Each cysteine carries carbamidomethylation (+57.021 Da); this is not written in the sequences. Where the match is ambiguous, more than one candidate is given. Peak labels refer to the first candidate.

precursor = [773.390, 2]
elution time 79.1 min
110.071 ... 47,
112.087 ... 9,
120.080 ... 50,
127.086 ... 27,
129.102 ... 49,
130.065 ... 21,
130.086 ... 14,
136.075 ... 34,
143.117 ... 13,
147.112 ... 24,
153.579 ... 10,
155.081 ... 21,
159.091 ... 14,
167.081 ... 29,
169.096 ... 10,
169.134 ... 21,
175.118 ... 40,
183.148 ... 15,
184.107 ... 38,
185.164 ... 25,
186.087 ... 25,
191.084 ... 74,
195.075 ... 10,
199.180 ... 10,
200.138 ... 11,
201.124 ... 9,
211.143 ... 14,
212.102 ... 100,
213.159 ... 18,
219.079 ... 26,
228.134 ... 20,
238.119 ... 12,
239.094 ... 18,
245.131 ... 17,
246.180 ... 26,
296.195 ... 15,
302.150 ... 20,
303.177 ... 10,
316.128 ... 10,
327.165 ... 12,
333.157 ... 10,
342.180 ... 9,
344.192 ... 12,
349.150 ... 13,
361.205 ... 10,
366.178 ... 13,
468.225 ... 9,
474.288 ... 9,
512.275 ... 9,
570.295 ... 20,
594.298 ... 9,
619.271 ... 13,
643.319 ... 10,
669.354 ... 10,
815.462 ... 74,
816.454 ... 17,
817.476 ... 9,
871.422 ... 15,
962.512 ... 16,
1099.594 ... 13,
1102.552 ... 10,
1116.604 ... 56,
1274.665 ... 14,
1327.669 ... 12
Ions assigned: 815.462 [y7] | 191.084 [a2] | 1116.604 [y10] | 120.080 [immonium F] | 129.102 [y1-18] | 219.079 [b2] | 246.180 [y2] | 147.112 [y1] | 155.081 [b2-64] | 570.295 [int. PLMLD] | 302.150 [int. PGF] | 130.086 [y1-17] | 1099.594 [y10-17] | 361.205 [y3] | 643.319 [int. PGFPLM] | 316.128 [b3] | 342.180 [int. PLM] | 474.288 [y4]
Putative IDs:
1. M[Oxidation]APNPGFPLMLDVK - 0.99
Chemical formula: C70H112N16O19S2
Bond coverage: 8 of 13
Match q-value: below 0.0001
Protein match: precorrin-2 dehydrogenase (NITMOv2_1745, A0A0K2GB39)
Protein positions: 1-14
Neutral mass: 1544.765 Da

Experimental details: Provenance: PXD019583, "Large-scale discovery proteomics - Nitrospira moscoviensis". Taxon: Nitrospira moscoviensis. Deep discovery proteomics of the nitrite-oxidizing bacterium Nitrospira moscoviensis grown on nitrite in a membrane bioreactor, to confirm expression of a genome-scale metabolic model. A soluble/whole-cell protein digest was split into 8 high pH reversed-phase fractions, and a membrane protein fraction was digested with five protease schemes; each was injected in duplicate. Proteins were cut into peptides with trypsin. Data acquired on Q Exactive.